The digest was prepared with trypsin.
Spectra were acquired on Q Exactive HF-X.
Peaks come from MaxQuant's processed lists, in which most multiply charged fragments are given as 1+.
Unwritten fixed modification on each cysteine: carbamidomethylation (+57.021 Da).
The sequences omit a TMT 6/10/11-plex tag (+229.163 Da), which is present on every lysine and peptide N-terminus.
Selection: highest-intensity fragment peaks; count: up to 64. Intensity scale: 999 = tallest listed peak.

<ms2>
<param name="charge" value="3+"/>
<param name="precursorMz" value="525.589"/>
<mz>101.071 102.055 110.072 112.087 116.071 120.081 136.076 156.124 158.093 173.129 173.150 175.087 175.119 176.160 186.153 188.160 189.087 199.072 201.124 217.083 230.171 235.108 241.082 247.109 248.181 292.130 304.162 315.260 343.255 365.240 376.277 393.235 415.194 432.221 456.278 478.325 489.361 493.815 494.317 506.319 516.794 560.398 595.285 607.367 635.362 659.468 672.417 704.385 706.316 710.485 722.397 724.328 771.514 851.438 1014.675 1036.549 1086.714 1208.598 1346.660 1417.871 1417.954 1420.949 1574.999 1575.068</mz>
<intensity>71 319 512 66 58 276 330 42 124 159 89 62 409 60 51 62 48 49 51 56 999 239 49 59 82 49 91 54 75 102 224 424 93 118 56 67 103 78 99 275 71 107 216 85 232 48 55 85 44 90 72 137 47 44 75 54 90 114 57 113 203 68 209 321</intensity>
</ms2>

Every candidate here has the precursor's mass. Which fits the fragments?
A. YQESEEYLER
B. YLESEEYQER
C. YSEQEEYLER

YLESEEYQER, choice B.

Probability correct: 99%
Matched peaks:
| m/z | ion |
|---|---|
| 101.071 | Imm-Q |
| 102.055 | Imm-E |
| 112.087 | Imm-R-NH3 |
| 136.076 | Imm-Y |
| 158.093 | y1-NH3 |
| 175.119 | y1 |
| 230.171 | whole tag |
| 304.162 | y2 |
| 365.240 | a1 |
| 393.235 | b1 |
| 415.194 | y3-NH3 |
| 432.221 | y3 |
| 478.325 | a2 |
| 506.319 | b2 |
| 595.285 | y4 |
| 607.367 | a3 |
| 635.362 | b3 |
| 704.385 | b4-H2O |
| 706.316 | y5-H2O |
| 722.397 | b4 |
| 724.328 | y5 |
| 851.438 | b5 |